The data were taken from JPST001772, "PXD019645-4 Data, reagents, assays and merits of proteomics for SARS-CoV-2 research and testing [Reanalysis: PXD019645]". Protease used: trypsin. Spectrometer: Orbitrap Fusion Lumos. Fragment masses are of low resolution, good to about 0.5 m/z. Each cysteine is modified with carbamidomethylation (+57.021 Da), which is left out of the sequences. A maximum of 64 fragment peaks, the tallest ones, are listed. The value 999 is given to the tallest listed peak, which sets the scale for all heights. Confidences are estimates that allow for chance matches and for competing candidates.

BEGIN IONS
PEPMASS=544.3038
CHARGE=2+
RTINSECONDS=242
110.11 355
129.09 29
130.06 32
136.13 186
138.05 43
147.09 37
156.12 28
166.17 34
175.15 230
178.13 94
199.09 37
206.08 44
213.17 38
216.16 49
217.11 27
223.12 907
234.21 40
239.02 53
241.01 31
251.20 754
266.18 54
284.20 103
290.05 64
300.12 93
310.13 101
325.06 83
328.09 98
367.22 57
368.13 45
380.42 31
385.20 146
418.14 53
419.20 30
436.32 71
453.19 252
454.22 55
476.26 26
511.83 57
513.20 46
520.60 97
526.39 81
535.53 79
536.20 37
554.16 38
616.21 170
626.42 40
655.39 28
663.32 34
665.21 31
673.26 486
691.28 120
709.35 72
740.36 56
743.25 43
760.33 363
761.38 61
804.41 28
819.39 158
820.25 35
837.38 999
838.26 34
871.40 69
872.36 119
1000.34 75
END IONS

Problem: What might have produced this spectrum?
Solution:
1. HLPNLQTHK | high, 99%

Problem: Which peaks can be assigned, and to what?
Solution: y1 at 147.09 | y2 at 284.20 | y3 at 385.20 | y4 at 513.20 | y5 at 626.42 | y6 at 740.36 | y7 at 837.38 | b2 at 251.20 | b7 at 804.41 | y1-H2O at 129.09 | y1-NH3 at 130.06 | y2-H2O at 266.18 | y3-H2O at 367.22 | y7-H2O at 819.39 | a2 at 223.12 | y7-H2O isotope at 820.25 | y7 isotope at 838.26

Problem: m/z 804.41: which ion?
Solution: What appears at m/z 804.41 is b7, namely the first 7 residues (HLPNLQT), charge 1+.